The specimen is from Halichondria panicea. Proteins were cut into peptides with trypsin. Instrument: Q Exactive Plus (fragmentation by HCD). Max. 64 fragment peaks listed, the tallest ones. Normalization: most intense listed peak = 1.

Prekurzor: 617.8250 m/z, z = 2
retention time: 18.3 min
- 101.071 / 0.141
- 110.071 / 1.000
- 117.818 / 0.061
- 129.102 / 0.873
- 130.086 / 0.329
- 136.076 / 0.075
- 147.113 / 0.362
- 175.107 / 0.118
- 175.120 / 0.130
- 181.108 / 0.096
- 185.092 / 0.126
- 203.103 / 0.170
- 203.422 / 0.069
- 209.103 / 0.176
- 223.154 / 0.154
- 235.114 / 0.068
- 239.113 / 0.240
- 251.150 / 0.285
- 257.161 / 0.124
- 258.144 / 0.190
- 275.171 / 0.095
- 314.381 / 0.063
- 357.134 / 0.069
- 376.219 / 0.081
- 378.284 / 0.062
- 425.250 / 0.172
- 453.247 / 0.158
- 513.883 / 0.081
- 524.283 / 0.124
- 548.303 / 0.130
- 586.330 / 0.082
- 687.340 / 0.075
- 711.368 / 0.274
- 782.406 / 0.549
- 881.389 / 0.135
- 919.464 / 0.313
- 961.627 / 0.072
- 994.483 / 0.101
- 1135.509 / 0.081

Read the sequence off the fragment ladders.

A precursor at m/z 617.8250 with charge 2+ means a neutral mass of 1233.635 Da.

y series read C-terminus first; origin at water plus a proton (19.018):
y1 147.113: +128.095 = K
y2 275.171: +128.058 = Q
y3 376.219: +101.048 = T
y5 548.303: +172.084 = a gap that may be A + T (this step gives no order)
y6 711.368: +163.065 = Y
y7 782.406: +71.038 = A
y8 919.464: +137.058 = H
Delta mass, final y ion to intact peptide (MH+): 315.18 = an unassigned stretch

Start at 1.007 (a proton) and follow the b series from the N-terminus:
b2 203.103: +202.096 = a gap that may be A + M, or C + V, or T + T (this step gives no order)
b4 453.247: +250.144 = a gap that may be H + L/I (this step gives no order)
b5 524.283: +71.036 = A
b6 687.340: +163.057 = Y

Given the precursor mass, the b ion at 203.103 and the y ion at 919.464 break bonds that are 113.08 apart: L/I

What the steps support is <gap 202.096>LHAY<gap 172.084>TQK; they leave the rest open. I and L are not distinguished.

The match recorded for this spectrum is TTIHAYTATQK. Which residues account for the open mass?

202.096 Da is TT, whose residues add up to 202.095.
172.084 Da is TA, whose residues add up to 172.085.
Total: 1233.635 Da calculated, 1233.635 Da from the precursor.

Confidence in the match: 0.99
Peak assignments: 101.071 = imm. Q | 110.071 = imm. H | 129.102 = y(1)-H2O | 130.086 = y(1)-NH3 | 136.076 = imm. Y | 147.113 = y(1) | 175.107 = a(2) | 181.108 = int. HA-CO | 185.092 = b(2)-H2O | 203.103 = b(2) | 209.103 = int. HA | 223.154 = int. IH-CO | 251.150 = int. IH | 257.161 = y(2)-H2O | 258.144 = y(2)-NH3 | 275.171 = y(2) | 376.219 = y(3) | 425.250 = a(4) | 453.247 = b(4) | 524.283 = b(5) | 548.303 = y(5) | 687.340 = b(6) | 711.368 = y(6) | 782.406 = y(7) | 919.464 = y(8)